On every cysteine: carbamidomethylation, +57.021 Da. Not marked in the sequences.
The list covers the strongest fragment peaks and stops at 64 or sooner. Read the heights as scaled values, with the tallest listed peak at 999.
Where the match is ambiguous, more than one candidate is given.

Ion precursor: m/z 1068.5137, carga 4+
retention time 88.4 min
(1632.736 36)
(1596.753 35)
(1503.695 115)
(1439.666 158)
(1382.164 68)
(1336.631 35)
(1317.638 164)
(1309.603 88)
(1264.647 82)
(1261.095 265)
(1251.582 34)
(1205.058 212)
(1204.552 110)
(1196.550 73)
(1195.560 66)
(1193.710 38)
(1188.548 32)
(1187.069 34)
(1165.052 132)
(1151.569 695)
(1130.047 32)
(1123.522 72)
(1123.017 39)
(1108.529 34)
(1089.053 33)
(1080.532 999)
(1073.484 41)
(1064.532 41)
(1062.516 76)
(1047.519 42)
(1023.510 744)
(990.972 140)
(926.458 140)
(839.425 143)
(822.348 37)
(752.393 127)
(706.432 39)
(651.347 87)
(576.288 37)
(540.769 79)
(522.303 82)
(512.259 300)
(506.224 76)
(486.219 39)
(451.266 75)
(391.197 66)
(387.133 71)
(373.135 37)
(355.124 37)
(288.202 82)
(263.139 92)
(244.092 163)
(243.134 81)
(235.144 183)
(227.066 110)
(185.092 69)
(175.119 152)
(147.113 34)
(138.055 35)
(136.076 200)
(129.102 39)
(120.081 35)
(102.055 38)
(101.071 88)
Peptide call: VYQDMGQPLSHYLVSSSHNTYLLEDQLAGPSSTEAYIR isolated at M+1 (85%); VYQDMGQPLSHYLVSSSHNTYLLEDQ(deam)LAGPSSTEAYIR (5%)
A deamidated peptide is hard to tell from a heavier isotope of the unmodified one.
Mods: none | Molecular formula: C188H285N49O63S | Monoisotopic mass: 4269.0325 Da | Share of listed intensity explained: 83% | Source protein: 1-phosphatidylinositol 4,5-bisphosphate phosphodiesterase delta-1 (PLCD1, P51178) | Position in protein: 294-331 | Taxon: Homo sapiens | Residues whose order the peaks leave open: V1-Y2, M5-Q7, P8-T20
Assignments (best match): 175.119 -> y1, 288.202 -> y2, 451.266 -> y3, 522.303 -> y4, 651.347 -> y5, 752.393 -> y6, 839.425 -> y7, 926.458 -> y8, 1023.510 -> y9, 512.259 -> y9^2, 1080.532 -> y10, 540.769 -> y10^2, 1151.569 -> y11, 576.288 -> y11^2, 1264.647 -> y12, 1336.631 -> y36^3, 263.139 -> b2, 391.197 -> b3, 506.224 -> b4, 822.348 -> b7, 1123.017 -> b20^2, 1204.552 -> b21^2, 1261.095 -> b22^2, 1317.638 -> b23^2, 1382.164 -> b24^2, 1439.666 -> b25^2, 1503.695 -> b26^2, 1062.516 -> y10-H2O, 235.144 -> a2, 185.092 -> int(PS), 243.134 -> int(LE), 244.092 -> int(QD), 355.124 -> int(EDQ-H2O), 373.135 -> int(EDQ), 486.219 -> int(LEDQ), 101.071 -> Q immonium, 102.055 -> E immonium, 136.076 -> Y immonium, 1123.522 -> b20^2 13C, 1205.058 -> b21^2 13C

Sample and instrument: Source organism: Homo sapiens. Experimental condition: material: kidney tissue; method: LC-MS/MS, Q Exactive HF. Proteolysis: trypsin. MS2 fragmentation method: HCD.